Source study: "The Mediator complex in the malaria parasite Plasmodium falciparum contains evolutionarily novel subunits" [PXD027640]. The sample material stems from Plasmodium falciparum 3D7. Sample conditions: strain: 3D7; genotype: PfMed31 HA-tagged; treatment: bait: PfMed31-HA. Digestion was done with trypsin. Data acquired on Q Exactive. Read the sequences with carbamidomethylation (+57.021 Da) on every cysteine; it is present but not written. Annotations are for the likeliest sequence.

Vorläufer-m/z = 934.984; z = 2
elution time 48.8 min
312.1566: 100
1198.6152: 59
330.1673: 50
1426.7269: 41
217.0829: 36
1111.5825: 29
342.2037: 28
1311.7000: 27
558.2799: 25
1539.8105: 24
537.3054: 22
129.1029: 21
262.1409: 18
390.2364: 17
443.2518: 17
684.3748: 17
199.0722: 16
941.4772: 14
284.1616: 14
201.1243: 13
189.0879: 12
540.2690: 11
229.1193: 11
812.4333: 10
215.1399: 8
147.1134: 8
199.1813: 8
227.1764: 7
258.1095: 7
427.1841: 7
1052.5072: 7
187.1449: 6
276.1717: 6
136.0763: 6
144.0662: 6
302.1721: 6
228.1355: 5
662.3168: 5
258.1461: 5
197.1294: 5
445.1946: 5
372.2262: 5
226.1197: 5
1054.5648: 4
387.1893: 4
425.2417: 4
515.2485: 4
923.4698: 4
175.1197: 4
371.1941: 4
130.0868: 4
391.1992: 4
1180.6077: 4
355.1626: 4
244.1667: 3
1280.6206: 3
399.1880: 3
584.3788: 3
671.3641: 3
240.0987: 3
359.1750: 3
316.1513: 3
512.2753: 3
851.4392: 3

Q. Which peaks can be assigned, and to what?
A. 147.1134 is y1 +K; 262.1409 is y2 +D; 390.2364 is y3 +K; 537.3054 is y4 +F; 684.3748 is y5 +F; 812.4333 is y6 +Q; 941.4772 is y7 +E; 1054.5648 is y8 +L; 1111.5825 is y9 +G; 1198.6152 is y10 +S; 1311.7000 is y11 +I; 1426.7269 is y12 +D; 1539.8105 is y13 +L; 217.0829 is b2 +DT; 330.1673 is b3 +I; 443.2518 is b4 +L; 558.2799 is b5 +D; 671.3641 is b6 +I; 129.1029 is y1-H2O; 130.0868 is y1-NH3; 372.2262 is y3-H2O; 923.4698 is y7-H2O; 1180.6077 is y10-H2O; 199.0722 is b2-H2O; 312.1566 is b3-H2O; 425.2417 is b4-H2O; 540.2690 is b5-H2O; 189.0879 is a2; 302.1721 is a3; 187.1449 is internal TI-CO; 197.1294 is internal TI-H2O; 199.1813 is internal IL-CO; 201.1243 is internal IS; 215.1399 is internal TI; 227.1764 is internal IL; 229.1193 is internal LD; 240.0987 is internal EQ-H2O; 258.1095 is internal EQ; 258.1461 is internal ISG; 276.1717 is internal FK; 316.1513 is internal DIS; 342.2037 is internal ILD; 371.1941 is internal LEQ; 387.1893 is internal SGLE; 391.1992 is internal FKD

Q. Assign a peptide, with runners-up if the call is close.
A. DTILDISGLEQFFKDK [very strong]

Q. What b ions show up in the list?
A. b2, b3, b4, b5 and b6.

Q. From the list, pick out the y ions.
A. y1, y2, y3, y4, y5, y6, y7, y8, y9, y10, y11, y12 and y13.

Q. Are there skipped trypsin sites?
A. Yes, 1: after K14.